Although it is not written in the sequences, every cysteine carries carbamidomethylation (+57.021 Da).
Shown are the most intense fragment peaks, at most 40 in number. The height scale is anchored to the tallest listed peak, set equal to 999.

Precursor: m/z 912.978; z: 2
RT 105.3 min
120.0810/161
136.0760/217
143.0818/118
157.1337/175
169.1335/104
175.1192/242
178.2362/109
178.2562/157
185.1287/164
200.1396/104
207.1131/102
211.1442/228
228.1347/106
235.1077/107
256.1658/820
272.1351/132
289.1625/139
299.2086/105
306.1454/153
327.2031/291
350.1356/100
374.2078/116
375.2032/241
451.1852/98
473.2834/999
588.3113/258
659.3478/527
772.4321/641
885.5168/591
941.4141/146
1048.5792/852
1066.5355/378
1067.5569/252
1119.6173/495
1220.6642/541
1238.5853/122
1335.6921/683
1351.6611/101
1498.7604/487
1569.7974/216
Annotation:
m/z 136.0760: imm Y
m/z 143.0818: b2
m/z 157.1337: int(AL-CO)
m/z 175.1192: y1
m/z 185.1287: int(AL)
m/z 200.1396: int(IN-CO)
m/z 207.1131: int(AY-CO)
m/z 228.1347: int(IN)
m/z 235.1077: int(AY)
m/z 256.1658: b3
m/z 272.1351: y2-NH3
m/z 289.1625: y2
m/z 299.2086: a4
m/z 327.2031: b4
m/z 350.1356: int(AYD)
m/z 451.1852: int(AYDT)
m/z 473.2834: y4
m/z 588.3113: y5
m/z 659.3478: y6
m/z 772.4321: y7
m/z 885.5168: y8
m/z 1048.5792: y9
m/z 1119.6173: y10
m/z 1220.6642: y11
m/z 1335.6921: y12
m/z 1498.7604: y13
m/z 1569.7974: y14
Proposed peptides:
1) AALAYDTAYLLADAINR - 99%
Modified residues: none; Elemental formula: C82H129N21O26; Backbone bonds with an ion: 14 of 16; Measured neutral mass: 1823.941 Da; Termini: one end was not made by the enzyme

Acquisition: The sample originates from Moorella thermoacetica ATCC 39073. The sample: strain: ATCC 39073. The peptides result from digestion with trypsin. Fragmentation was carried out by HCD, with Orbitrap Fusion Lumos as the instrument.